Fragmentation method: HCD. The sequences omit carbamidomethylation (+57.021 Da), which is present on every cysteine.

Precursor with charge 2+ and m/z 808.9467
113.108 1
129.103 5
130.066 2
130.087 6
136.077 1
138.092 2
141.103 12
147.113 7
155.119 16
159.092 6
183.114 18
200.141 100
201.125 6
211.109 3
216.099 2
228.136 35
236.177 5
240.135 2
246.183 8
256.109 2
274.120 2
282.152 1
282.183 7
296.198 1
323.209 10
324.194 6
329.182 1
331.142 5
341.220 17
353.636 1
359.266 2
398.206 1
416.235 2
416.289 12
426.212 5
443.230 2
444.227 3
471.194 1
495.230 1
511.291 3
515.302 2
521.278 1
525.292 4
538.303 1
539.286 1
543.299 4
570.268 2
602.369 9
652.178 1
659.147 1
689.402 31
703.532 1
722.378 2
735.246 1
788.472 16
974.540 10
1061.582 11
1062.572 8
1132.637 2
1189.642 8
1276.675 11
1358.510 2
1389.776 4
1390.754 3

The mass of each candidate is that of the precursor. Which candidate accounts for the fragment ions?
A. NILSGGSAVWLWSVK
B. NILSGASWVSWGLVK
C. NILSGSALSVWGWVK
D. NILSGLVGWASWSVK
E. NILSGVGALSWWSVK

NILSGASWVSWGLVK, candidate B. Series b and y, matched ions: 9 for A, 12 for B, 9 for C, 8 for D and 8 for E.

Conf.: very strong
Ions assigned: 129.103 y1-H2O | 130.087 y1-NH3 | 147.113 y1 | 159.092 immonium W | 183.114 int(LS-H2O) | 200.141 a2 | 201.125 int(LS) | 211.109 b2-NH3 | 216.099 int(SGA) | 228.136 b2 | 246.183 y2 | 256.109 int(SW-H2O) | 274.120 int(SW) | 323.209 b3-H2O | 324.194 b3-NH3 | 329.182 int(LSGA) | 331.142 int(SWG) | 341.220 b3 | 359.266 y3 | 416.289 y4 | 444.227 int(ASWV) | 538.303 b6-H2O | 539.286 b6-NH3 | 602.369 y5 | 689.402 y6 | 788.472 y7 | 1061.582 y9 | 1189.642 y11 | 1276.675 y12